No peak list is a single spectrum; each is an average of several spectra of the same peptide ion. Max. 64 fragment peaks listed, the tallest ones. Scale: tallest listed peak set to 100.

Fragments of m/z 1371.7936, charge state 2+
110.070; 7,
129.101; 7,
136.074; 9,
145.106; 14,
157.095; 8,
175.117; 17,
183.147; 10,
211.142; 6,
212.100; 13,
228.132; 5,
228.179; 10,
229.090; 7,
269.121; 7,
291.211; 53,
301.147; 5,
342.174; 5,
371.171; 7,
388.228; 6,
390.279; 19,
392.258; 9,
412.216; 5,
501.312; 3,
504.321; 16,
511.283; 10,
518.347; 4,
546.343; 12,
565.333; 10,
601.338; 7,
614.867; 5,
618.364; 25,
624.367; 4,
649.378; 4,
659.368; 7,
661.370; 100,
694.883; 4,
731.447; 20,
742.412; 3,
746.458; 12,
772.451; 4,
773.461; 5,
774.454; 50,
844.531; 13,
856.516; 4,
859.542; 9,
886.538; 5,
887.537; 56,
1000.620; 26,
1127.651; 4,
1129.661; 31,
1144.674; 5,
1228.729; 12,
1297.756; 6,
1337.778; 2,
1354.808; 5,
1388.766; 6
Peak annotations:
- b3+, 661.370
- b5+, 887.537
- y1+, 291.211
- b4+, 774.454
- b7+, 1129.661
- b6+, 1000.620
- y4+, 618.364
- y5+, 731.447
- y2+, 390.279
- y3+, 504.321
- tag ion, 145.106
- y6+, 844.531
- b8+, 1228.729
- a4+, 746.458
- b2+, 546.343
- int. PI-CO, 183.147
- int. PISNV, 511.283
- a5+, 859.542
- y4-NH3+, 601.338
- int. C(cam)PI, 371.171
- int. NN, 229.090
- int. K(itraq4)D, 388.228
- b9+, 1388.766
- int. PI, 211.142
- y9+, 1144.674
- int. LN, 228.132
- int. LNN, 342.174
- int. SNV, 301.147
- int. PISN, 412.216
- y11+, 1354.808
- y9-NH3+, 1127.651
- int. PISNVL, 624.367
- a2+, 518.347
- int. K(itraq4)DI, 501.312
- y11-NH3+, 1337.778
Peptide candidates:
  (itraq4)-EK(itraq4)DILLEVC(cam)PISNVLLNNVK(itraq4) - 0.99
Molecular formula: C114[13C]9H212N29[15N]3O35S; Monoisotopic mass: 2741.5727 Da; Matched intensity: 80%; Backbone bonds with an ion: 15 of 19; Source protein: Adenosine deaminase (ADA, Q8IJA9); Position in protein: 273-292; Species: Plasmodium falciparum

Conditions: The biological material was derived from Plasmodium falciparum. Fragmented using HCD.